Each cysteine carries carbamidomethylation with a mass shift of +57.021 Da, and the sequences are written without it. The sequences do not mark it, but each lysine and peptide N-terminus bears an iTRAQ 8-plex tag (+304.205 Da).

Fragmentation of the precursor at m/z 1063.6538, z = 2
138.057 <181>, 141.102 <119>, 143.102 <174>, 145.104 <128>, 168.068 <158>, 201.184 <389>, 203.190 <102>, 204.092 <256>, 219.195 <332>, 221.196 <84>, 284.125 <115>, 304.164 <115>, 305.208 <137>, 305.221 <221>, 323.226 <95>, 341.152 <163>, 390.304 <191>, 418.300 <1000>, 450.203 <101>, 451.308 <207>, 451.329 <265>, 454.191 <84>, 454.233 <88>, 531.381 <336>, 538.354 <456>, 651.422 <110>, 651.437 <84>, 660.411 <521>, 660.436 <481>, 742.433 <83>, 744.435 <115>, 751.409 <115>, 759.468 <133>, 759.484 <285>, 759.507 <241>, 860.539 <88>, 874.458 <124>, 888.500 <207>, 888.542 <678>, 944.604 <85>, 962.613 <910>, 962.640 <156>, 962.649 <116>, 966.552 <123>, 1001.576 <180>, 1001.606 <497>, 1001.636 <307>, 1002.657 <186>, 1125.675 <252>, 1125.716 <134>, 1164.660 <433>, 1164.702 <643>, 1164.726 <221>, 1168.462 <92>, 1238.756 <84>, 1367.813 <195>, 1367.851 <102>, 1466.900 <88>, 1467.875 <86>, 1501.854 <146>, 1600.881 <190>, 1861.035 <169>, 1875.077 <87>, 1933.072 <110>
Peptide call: ILEVELYPTLLSK 0.99
Modified residues: only the fixed ones; Molecular formula: C86[13C]14H168N20[15N]2O27; Monoisotopic mass: 2125.2860 Da; Bond coverage: 9 of 12; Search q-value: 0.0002; Residues whose order the peaks leave open: P8-L10, S12-K13
Fragment annotation: 538.354 (y2), 651.437 (y3), 962.613 (y6), 1125.675 (y7), 1238.756 (y8), 1367.813 (y9), 1466.900 (y10), 418.300 (b1), 531.381 (b2), 660.411 (b3), 759.484 (b4), 888.542 (b5), 1001.606 (b6), 1164.702 (b7), 944.604 (y6-H2O), 390.304 (a1), 860.539 (a5)

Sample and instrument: Species: Arachis hypogaea. The sample: run type: fraction series; material: shell; extract: high-pH reversed-phase peptide fraction; itraq channels: mixed treatment conditions. Protease used: trypsin. The data come from TripleTOF 5600.